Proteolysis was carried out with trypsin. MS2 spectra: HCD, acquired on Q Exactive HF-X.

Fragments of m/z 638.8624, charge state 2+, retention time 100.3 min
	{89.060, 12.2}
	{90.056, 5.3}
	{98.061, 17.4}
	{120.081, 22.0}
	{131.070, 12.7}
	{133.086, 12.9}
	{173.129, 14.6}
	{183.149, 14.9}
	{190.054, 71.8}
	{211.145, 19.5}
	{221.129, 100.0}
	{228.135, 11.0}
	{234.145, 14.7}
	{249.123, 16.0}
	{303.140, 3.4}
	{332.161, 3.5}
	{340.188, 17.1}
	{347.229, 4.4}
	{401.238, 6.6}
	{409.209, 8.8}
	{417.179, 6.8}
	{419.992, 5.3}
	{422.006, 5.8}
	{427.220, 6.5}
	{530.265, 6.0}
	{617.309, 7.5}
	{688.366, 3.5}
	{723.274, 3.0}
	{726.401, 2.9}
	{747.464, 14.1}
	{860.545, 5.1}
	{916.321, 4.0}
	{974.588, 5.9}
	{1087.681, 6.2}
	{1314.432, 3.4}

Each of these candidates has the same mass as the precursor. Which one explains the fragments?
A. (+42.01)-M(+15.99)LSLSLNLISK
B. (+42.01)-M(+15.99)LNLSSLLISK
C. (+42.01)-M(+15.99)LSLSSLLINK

(B)
A count of matched b and y ions gives 6 for A, 10 for B and 4 for C.

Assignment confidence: 99%
Annotated peaks: [(190.054, "b1"), (234.145, "y2"), (303.140, "b2"), (347.229, "y3"), (401.238, "int LSSL"), (417.179, "b3"), (530.265, "b4"), (747.464, "y7"), (860.545, "y8"), (974.588, "y9"), (1087.681, "y10")]